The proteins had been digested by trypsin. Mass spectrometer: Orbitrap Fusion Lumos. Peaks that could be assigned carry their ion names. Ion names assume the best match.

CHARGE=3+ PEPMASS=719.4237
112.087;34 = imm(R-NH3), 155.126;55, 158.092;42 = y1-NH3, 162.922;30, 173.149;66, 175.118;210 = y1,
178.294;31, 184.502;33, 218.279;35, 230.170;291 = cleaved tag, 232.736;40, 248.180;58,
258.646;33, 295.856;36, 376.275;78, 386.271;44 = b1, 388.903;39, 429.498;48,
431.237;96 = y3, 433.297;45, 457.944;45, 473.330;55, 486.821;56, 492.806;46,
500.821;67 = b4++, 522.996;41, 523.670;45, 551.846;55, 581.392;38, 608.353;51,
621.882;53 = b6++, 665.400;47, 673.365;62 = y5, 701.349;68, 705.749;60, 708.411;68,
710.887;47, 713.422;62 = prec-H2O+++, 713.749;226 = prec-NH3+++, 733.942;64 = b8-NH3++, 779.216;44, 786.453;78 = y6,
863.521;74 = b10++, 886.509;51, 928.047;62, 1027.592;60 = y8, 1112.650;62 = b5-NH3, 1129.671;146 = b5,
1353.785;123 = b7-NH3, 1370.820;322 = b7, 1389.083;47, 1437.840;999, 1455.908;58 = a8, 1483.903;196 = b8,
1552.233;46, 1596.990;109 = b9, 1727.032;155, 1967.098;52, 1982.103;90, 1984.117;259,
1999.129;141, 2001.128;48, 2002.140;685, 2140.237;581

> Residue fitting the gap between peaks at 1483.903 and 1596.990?
With a residue mass of 113.084, leucine or isoleucine (L/I) matches the gap of 113.087.

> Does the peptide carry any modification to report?
Yes, report a TMT 6/10/11-plex tag on the N-terminus and a TMT 6/10/11-plex tag on K2.

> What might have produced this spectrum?
#1 (+229.16)-RK(+229.16)QEELQLLEQQR, probability 0.99

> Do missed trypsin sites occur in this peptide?
The chain stayed uncut after R1 and K2, which makes 2.

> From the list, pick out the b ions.
b1, b4, b5, b6, b7, b8, b9 and b10.